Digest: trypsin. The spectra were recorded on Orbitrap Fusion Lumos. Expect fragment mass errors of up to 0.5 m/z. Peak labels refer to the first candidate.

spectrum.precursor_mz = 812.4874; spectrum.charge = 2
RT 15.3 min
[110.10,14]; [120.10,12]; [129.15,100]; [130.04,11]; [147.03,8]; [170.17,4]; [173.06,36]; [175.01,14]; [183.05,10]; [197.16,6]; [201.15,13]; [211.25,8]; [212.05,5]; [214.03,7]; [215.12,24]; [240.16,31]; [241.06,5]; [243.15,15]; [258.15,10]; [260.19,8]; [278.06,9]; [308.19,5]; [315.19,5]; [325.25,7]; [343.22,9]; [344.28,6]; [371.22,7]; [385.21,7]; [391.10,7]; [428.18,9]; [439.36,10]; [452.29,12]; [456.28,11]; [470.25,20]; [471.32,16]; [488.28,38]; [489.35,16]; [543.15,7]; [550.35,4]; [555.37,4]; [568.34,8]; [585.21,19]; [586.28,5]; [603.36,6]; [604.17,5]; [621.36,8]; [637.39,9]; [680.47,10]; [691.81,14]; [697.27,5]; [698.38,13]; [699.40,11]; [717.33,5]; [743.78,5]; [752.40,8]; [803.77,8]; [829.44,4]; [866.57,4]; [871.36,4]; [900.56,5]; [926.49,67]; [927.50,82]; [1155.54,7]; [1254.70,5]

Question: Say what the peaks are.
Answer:
175.01  y1
215.12  a2
243.15  b2
343.22  a3
371.22  b3
452.29  b4-H2O
470.25  b4
488.28  y4
489.35  y4 isotope
568.34  b5-NH3
585.21  b5
603.36  y5
680.47  b6-H2O
698.38  b6
829.44  y7
926.49  y8

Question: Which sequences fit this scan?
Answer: IEKVDLPLIDSLIR (very high, 99%)

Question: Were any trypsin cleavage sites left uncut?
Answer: 1 found, after K3.